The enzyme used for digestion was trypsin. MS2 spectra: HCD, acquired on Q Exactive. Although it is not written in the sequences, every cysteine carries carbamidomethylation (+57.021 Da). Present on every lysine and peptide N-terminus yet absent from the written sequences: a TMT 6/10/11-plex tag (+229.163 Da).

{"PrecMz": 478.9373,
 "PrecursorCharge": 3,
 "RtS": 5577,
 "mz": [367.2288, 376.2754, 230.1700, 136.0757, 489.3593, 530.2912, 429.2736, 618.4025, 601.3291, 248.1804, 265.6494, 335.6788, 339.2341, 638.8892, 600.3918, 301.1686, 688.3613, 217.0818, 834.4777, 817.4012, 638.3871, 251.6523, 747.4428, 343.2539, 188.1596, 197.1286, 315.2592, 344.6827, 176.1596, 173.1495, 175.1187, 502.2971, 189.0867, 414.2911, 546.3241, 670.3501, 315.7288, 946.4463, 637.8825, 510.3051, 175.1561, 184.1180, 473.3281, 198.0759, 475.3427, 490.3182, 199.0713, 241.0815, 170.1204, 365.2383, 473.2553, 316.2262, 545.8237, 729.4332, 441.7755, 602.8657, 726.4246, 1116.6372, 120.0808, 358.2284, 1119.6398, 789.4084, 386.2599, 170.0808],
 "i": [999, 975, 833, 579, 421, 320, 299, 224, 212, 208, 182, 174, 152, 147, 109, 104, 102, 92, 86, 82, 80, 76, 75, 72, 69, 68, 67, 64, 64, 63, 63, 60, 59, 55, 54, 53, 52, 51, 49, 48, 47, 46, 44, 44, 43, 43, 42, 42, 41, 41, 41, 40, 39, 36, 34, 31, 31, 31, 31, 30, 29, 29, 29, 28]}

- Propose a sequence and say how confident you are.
  HYASEEIK (99%)

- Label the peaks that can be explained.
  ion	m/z
y1	376.28
y2	489.36
y3	618.40
y4	747.44
y5	834.48
b1	367.23
b1^2+	184.12
b2	530.29
b2^2+	265.65
b3	601.33
b3^2+	301.17
b4	688.36
b4^2+	344.68
b5	817.40
b6	946.45
y3-H2O	600.39
y4-H2O	729.43
b4-H2O	670.35
b4-H2O^2+	335.68
a1	339.23
a2	502.30
a5	789.41
internal SE-CO	189.09
internal SE-H2O	199.07
internal SE	217.08
Y immonium	136.08
cleaved tag	230.17

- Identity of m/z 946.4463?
  m/z 946.4463 is labelled b6, which refers to the first 6 residues (HYASEE), charge 1+.

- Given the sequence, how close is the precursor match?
  With a calculated m/z of 478.9380, the error comes to -1.4 ppm.

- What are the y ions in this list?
  y1, y2, y3, y4 and y5.

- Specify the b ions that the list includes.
  b1, b2, b3, b4, b5 and b6.